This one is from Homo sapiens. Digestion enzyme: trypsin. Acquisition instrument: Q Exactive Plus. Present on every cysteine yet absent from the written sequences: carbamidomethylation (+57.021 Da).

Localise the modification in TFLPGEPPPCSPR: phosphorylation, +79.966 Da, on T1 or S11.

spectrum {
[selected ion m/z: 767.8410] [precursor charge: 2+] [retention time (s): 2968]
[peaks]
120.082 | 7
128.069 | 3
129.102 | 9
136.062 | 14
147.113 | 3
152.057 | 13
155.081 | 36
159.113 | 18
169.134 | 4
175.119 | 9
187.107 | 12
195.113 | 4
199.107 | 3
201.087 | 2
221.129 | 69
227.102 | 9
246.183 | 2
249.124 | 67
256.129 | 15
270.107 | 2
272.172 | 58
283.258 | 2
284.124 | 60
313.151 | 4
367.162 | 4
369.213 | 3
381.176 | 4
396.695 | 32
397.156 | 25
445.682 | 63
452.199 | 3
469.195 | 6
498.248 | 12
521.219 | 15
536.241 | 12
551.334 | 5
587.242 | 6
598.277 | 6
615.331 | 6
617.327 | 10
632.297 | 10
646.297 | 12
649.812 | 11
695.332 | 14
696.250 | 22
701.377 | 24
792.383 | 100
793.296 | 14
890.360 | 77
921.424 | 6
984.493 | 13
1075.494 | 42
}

Agreement with b2 at 249.124, y7++ at 445.682 and y7 at 890.360 is found for S11 but not for T1. Site assignment: S11 (TFLPGEPPPCS[Phospho]PR).

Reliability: 0.99
Marked peaks: F immonium 120.082, int(PG) 155.081, y1 175.119, int(PP) 195.113, int(EP-CO) 199.107, a2 221.129, int(EP) 227.102, b2 249.124, y2 272.172, int(PGE) 284.124, int(PGEP) 381.176, y7-H3PO4++ 396.695, y6++ 397.156, y7++ 445.682, int(PPPC) 452.199, y10++ 587.242, y5-H3PO4 598.277, y6-H3PO4 695.332, y5 696.250, y7-H3PO4 792.383, y7 890.360, y8-H3PO4 921.424, y10-H3PO4 1075.494